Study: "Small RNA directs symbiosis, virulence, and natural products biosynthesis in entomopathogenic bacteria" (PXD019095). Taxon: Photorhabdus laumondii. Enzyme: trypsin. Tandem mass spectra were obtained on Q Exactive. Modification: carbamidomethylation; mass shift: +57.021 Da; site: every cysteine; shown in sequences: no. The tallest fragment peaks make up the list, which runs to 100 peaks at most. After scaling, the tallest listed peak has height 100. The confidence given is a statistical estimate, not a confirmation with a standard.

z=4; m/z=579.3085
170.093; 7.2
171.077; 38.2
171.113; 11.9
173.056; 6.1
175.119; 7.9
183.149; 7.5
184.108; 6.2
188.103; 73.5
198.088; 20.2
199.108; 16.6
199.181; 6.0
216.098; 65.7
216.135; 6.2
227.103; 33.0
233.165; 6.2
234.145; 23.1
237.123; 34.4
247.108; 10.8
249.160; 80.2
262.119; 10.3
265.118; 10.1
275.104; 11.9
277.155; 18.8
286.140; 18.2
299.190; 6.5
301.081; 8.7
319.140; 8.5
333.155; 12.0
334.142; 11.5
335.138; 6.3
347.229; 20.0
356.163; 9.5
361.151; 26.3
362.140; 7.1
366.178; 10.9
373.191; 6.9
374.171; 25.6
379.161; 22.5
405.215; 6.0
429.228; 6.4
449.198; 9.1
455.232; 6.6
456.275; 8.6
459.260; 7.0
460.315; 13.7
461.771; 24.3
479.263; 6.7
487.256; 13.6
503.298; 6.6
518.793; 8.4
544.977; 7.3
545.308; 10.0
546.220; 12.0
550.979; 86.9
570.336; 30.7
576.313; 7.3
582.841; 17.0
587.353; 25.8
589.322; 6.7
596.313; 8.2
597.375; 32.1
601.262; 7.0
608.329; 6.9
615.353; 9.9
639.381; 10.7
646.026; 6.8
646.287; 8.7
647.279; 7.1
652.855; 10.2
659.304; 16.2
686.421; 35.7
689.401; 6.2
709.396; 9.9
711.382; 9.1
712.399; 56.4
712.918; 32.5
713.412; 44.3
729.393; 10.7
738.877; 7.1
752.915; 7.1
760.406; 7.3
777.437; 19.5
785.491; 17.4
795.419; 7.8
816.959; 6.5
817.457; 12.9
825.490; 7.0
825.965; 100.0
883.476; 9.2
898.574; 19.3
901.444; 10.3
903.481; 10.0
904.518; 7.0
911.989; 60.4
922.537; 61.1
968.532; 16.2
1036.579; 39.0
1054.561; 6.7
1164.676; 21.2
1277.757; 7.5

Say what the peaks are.
* 234.15 = y2 +SK
* 347.23 = y3 +L
* 460.32 = y4 +L
* 597.38 = y5 +H
* 299.19 = y5^2
* 712.40 = y6 +D
* 825.49 = y7 +I
* 922.54 = y8 +P
* 461.77 = y8^2
* 1036.58 = y9 +N
* 518.79 = y9^2
* 1164.68 = y10 +K
* 582.84 = y10^2
* 1277.76 = y11 +I
* 639.38 = y11^2
* 712.92 = y12^2 +F
* 777.44 = y13^2 +E
* 825.97 = y14^2 +P
* 550.98 = y14^3
* 883.48 = y15^2 +D
* 589.32 = y15^3
* 911.99 = y16^2 +G
* 608.33 = y16^3
* 968.53 = y17^2 +L
* 646.03 = y17^3
* 216.10 = b2 +NT
* 379.16 = b3 +Y
* 216.14 = y2-18
* 904.52 = y8-18
* 816.96 = y14-18^2
* 817.46 = y14-17^2
* 903.48 = y16-17^2
* 198.09 = b2-18
* 361.15 = b3-18
* 646.29 = b6-18
* 188.10 = a2
* 171.11 = internal LG
* 173.06 = internal GD
* 199.11 = internal PE-28
* 227.10 = internal PE
* 237.12 = internal TY-28
* 247.11 = internal TY-18
* 249.16 = internal YL-28
* 265.12 = internal TY
* 277.16 = internal YL
* 286.14 = internal LGD
* 356.16 = internal PEF-18
* 366.18 = internal IDH
* 374.17 = internal PEF
* 449.20 = internal YLGD
* 479.26 = internal IDHL
* 487.26 = internal PEFI
* 503.30 = internal FIKN
* 576.31 = internal PIDHL
* 615.35 = internal PEFIK
* 689.40 = internal PIDHLL
* 729.39 = internal PEFIKN
* 647.28 = b6-18 13C
* 713.41 = y12^2 13C

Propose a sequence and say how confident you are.
NTYLGDPEFIKNPIDHLLSK (0.99)
Likely co-fragmented peptide: QMLVVGELLR/2 at m/z 579.34, with y1 175.12, b3 373.19, y5 587.35, y6 686.42, y7 785.49, y8 898.57